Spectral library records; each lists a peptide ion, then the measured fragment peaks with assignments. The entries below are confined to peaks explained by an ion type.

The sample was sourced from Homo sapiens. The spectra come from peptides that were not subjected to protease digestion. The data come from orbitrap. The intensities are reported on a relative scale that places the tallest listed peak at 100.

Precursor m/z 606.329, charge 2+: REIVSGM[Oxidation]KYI
84.081|25 (imm. K-NH3),86.097|11 (imm. L/I),132.102|2 (y1),136.076|28 (imm. Y),
295.166|19 (y2),399.235|4 (b3),423.262|5 (y3),459.246|2 (b8²⁺),
498.305|10 (b4),585.335|6 (b5),642.363|15 (b6),725.395|22 (b7-CH4SO),
789.394|54 (b7),853.494|85 (b8-CH4SO),899.474|4 (b8-H2O),917.492|29 (b8),
1016.556|56 (b9-CH4SO),1052.559|48 (a9),1062.542|42 (b9-H2O),1080.552|68 (b9),
1211.645|100 (parent)
P(correct): 99%